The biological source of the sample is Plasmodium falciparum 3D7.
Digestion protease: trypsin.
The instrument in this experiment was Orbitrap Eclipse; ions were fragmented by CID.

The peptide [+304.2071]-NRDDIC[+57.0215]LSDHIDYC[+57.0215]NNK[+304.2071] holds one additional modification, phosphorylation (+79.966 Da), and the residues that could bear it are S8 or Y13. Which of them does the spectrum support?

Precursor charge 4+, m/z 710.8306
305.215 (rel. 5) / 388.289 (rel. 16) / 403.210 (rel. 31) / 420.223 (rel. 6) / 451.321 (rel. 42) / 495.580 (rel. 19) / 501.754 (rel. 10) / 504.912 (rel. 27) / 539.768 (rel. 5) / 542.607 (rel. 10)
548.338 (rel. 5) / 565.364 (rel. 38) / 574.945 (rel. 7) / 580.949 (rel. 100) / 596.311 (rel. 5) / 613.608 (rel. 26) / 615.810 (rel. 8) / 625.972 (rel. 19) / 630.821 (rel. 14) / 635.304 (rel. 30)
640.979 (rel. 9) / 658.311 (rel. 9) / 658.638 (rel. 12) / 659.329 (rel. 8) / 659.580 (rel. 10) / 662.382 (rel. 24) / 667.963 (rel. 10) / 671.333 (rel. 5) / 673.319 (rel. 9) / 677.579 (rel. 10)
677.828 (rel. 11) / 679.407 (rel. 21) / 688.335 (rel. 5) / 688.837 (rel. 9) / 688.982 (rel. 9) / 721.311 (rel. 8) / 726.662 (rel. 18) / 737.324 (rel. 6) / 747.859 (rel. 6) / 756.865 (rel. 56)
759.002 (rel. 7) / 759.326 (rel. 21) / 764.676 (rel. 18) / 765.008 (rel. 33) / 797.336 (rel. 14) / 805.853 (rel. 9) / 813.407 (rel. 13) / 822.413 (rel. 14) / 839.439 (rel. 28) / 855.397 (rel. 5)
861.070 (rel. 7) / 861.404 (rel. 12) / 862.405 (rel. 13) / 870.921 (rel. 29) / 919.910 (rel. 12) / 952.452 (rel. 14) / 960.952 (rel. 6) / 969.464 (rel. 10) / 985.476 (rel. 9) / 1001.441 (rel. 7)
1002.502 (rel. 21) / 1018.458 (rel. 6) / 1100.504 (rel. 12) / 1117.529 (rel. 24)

There is a fit between b12^3 at 613.608, y5 at 1002.502 and y6 at 1117.529 and S8, and none between b12^3 at 613.608, y5 at 1002.502 and y6 at 1117.529 and Y13. [+304.2071]-NRDDIC[+57.0215]LS[+79.9663]DHIDYC[+57.0215]NNK[+304.2071], with S8 as the site.

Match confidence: high
Interpreted peaks: y1 at 451.321, y2 at 565.364, y3 at 679.407, y4 at 839.439, y4^2 at 420.223, y5 at 1002.502, y5^2 at 501.754, y6 at 1117.529, y7^2 at 615.810, y13^2 at 1018.458, b4^2 at 403.210, b6^2 at 539.768, b7^2 at 596.311, b9^2 at 737.324, b10^2 at 805.853, b12^2 at 919.910, b12^3 at 613.608, b13^2 at 1001.441, b13^3 at 667.963, b14^3 at 721.311, b15^3 at 759.326, b16^3 at 797.336, y2-NH3 at 548.338, y4-NH3 at 822.413, y5-NH3 at 985.476, y6-NH3 at 1100.504, y13-H3PO4^2 at 969.464, b8-H3PO4^2 at 630.821, b9-H3PO4^2 at 688.335, b10-H3PO4^2 at 756.865, b11-H3PO4^2 at 813.407, b12-H3PO4^2 at 870.921, b13-H3PO4^2 at 952.452, tag ion at 305.215